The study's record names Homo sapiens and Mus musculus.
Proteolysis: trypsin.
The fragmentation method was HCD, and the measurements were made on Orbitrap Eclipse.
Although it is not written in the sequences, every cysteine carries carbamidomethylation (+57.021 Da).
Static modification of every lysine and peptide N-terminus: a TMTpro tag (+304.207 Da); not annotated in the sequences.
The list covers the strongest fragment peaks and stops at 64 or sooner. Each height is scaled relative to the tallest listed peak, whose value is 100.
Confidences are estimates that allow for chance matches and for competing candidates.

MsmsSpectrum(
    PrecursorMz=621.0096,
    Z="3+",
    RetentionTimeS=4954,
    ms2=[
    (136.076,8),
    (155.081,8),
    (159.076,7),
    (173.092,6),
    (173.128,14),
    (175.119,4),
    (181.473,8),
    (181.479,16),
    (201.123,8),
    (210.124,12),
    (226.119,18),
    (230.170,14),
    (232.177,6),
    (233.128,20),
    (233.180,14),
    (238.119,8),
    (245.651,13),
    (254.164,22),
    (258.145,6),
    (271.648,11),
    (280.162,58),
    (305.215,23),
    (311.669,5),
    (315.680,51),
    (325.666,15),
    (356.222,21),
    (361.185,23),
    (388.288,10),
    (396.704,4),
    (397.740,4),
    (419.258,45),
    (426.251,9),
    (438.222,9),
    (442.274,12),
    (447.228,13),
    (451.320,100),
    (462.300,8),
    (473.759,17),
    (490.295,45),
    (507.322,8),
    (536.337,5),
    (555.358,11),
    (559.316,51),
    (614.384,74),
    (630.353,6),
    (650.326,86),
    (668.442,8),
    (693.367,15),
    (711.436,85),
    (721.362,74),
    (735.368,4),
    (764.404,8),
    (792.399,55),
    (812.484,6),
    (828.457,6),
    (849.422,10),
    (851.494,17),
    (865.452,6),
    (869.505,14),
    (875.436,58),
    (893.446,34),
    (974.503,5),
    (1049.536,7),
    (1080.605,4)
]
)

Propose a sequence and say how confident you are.
NACAATVGTPYK (near certain)

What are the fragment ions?
y1 = 451.320; b3 = 650.326; y3 = 711.436; y2 = 614.384; b4 = 721.362; b6-H2O = 875.436; b5 = 792.399; b2 = 490.295; b1 = 419.258; b6 = 893.446; intact tag = 305.215; y3 2+ = 356.222; y5-H2O = 851.494; a4 = 693.367; internal TV-CO = 173.128; y5 = 869.505; y5-H2O 2+ = 426.251; a2 = 462.300; a5 = 764.404; Imm-Y = 136.076; internal AT-H2O = 155.081; internal TV = 201.123; internal GT = 159.076; b8 = 1049.536; internal TVG = 258.145; y4 = 812.484; internal AT = 173.092; a6 = 865.452; b7-H2O = 974.503; y4-H2O 2+ = 397.740

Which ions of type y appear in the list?
y1, y2, y3, y4 and y5.

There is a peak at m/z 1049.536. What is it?
The ion b8 accounts for m/z 1049.536: the first 8 residues (NACAATVG), charge 1+.